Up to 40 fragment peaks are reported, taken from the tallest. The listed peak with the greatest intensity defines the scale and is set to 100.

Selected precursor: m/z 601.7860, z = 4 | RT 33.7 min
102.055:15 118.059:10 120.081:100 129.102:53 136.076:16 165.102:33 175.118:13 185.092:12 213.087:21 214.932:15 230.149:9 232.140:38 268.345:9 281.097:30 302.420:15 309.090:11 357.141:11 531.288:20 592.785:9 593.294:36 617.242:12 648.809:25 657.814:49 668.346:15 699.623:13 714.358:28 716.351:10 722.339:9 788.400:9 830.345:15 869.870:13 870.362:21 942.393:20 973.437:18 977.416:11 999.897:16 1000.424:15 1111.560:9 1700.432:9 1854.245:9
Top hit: VNKDDEEFIESNK(+58.01)MHAINGR, outside chance, 35% or anything else, favoured, 65%
Measured neutral mass: 2403.115 Da
Labelled peaks: 120.081 [immonium F], 657.814 [y11++], 232.140 [y2], 593.294 [y10++], 714.358 [y12++], 648.809 [y11-H2O++], 973.437 [b16++], 830.345 [b7], 102.055 [immonium E], 175.118 [y1], 977.416 [b8]

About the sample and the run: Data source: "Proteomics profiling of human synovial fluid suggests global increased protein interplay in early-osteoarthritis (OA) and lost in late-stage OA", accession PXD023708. Sample: Homo sapiens. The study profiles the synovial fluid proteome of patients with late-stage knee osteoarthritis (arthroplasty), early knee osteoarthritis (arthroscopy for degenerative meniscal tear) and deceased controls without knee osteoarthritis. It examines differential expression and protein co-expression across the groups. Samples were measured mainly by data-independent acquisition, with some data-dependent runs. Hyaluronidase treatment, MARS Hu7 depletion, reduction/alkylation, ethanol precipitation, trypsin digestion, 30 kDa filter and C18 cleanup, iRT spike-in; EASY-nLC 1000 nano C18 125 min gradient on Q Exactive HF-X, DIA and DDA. Conditions of this sample: material: synovial fluid; clinical group: knee osteoarthritis. Proteins were subjected to digestion with trypsin. The peptide ions were fragmented by HCD; the mass spectrometer was Q Exactive HF-X.